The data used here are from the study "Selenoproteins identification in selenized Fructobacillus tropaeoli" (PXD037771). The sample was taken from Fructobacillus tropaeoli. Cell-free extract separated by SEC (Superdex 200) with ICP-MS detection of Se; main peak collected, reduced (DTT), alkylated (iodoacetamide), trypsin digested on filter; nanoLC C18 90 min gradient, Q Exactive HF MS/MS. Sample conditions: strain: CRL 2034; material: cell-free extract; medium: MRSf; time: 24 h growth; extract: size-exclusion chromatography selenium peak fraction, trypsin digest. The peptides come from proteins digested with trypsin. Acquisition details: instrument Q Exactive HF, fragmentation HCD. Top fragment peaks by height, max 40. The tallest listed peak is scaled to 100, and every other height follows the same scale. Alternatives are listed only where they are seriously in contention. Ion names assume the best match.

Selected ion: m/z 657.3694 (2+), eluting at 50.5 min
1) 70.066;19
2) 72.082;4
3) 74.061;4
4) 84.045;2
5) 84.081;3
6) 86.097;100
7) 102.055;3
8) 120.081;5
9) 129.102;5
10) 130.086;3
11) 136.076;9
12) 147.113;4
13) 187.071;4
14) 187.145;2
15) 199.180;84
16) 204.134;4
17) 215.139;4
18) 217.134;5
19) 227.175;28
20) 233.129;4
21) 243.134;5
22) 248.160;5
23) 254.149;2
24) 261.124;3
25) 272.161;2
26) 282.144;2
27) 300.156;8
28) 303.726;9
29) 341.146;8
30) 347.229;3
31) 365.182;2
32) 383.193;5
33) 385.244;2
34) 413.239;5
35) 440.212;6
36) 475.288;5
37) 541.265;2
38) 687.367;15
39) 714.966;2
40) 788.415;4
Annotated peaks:
ion	m/z
y1 +K	147.113
y2 +T	248.160
y3 +V	347.229
y4 +Q	475.288
y6 +PD	687.367
y7 +T	788.415
b2 +LI	227.175
b4 +EG	413.239
y1-H2O	129.102
y1-NH3	130.086
a2	199.180
a4	385.244
EG internal	187.071
LT-CO internal	187.145
LT internal	215.139
IE internal	243.134
GLT-H2O internal	254.149
GLT internal	272.161
IEG-H2O internal	282.144
IEG internal	300.156
PDQ internal	341.146
PDQV internal	440.212
PDQVT internal	541.265
imm(P)	70.066
imm(V)	72.082
imm(T)	74.061
imm(E-H2O)	84.045
imm(K-NH3)	84.081
imm(L/I)	86.097
imm(E)	102.055
Call: LIEGLTPDQVTK 0.99
PTMs: none; Formula: C58H100N14O20; Calculated monoisotopic mass: 1312.7238 Da; Intensity explained: 88%; Bonds covered: 8 of 11; Order not shown by the fragments: E3-G4, P7-D8